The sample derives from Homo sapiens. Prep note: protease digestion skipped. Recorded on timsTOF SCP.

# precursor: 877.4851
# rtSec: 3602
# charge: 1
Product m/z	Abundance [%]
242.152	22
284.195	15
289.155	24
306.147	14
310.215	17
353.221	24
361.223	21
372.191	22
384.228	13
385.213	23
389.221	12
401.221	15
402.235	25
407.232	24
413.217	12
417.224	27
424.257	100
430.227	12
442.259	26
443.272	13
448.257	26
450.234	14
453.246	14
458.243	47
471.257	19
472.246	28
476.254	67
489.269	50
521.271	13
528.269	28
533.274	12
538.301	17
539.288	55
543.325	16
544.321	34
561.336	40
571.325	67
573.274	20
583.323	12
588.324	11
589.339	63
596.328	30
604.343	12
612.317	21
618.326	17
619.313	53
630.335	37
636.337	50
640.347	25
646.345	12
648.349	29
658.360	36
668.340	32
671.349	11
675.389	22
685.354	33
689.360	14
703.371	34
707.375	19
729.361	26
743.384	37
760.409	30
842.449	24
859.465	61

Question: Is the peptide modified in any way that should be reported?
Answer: No, none.

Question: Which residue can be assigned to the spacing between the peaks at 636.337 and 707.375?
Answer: Difference 71.038, in line with alanine (A) (residue mass 71.037).

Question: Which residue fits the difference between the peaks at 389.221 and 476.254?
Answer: The residue matching the gap of 87.033 is serine (S), residue mass 87.032.

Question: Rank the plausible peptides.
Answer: {"GLAFSLNGV": "secure"}

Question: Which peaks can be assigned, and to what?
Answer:
* 571.325 = b6-H2O
* 476.254 = b5
* 589.339 = b6
* 859.465 = p-H2O
* 619.313 = y6-NH3
* 636.337 = y6
* 489.269 = y5
* 458.243 = b5-H2O
* 561.336 = a6
* 743.384 = b8-NH3
* 703.371 = b7
* 760.409 = b8
* 472.246 = y5-NH3
* 448.257 = a5
* 402.235 = y4
* 289.155 = y3
* 385.213 = y4-NH3
* 675.389 = a7
* 242.152 = b3
* 372.191 = internal-SLNG
* 361.223 = a4
* 471.257 = y5-H2O
* 707.375 = y7
* 618.326 = y6-H2O
* 689.360 = y7-H2O
* 306.147 = internal-AFS
* 384.228 = y4-H2O
* 389.221 = b4